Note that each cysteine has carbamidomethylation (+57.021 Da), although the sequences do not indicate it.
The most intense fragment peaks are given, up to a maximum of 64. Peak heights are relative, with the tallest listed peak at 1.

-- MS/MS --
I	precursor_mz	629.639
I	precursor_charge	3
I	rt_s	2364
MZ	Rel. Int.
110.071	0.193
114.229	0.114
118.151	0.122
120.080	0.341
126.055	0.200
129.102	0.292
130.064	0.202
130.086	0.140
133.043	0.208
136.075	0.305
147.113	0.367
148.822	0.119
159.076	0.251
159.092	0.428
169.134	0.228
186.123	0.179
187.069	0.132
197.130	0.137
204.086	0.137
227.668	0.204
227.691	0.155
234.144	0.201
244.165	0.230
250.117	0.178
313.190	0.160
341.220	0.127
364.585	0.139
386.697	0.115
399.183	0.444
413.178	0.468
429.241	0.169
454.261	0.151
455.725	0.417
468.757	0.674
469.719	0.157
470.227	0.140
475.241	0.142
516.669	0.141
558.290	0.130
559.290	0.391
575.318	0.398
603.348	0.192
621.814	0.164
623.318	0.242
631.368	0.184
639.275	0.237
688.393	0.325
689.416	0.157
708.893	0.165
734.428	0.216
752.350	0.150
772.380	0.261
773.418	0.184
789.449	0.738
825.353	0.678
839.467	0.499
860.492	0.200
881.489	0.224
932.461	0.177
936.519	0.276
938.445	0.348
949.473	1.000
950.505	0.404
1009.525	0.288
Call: KDHEEWICTINNISK
ID confidence: very strong, 99%
Theoretical neutral mass: 1885.8992 Da
Share of listed intensity explained: 40%
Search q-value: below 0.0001
Protein: DCC-interacting protein 13-alpha (APPL1, Q9UKG1)
Species: Homo sapiens
Order taken from the database: K1-E5, N11-I13
What each peak is: 110.07 is Imm-H | 129.10 is y1-H2O | 130.09 is y1-NH3 | 133.04 is Imm-C(cam) | 147.11 is y1 | 159.09 is Imm-W | 234.14 is y2 | 413.18 is b6++ | 469.72 is b7++ | 475.24 is y8++ | 558.29 is y5-NH3 | 575.32 is y5 | 639.28 is b5 | 688.39 is y6 | 789.45 is y7 | 825.35 is b6 | 932.46 is y8-NH3 | 938.45 is b7 | 949.47 is y8

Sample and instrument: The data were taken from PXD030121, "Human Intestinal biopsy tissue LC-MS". The sample was obtained from Homo sapiens. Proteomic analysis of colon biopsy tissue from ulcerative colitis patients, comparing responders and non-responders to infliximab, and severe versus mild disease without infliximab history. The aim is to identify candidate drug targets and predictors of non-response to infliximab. Recorded for this sample: material: colon biopsy tissue; clinical group: severe ulcerative colitis; treatment: none (no infliximab history). Proteolysis: trypsin. Recorded with HCD fragmentation (instrument: Orbitrap Exploris 480).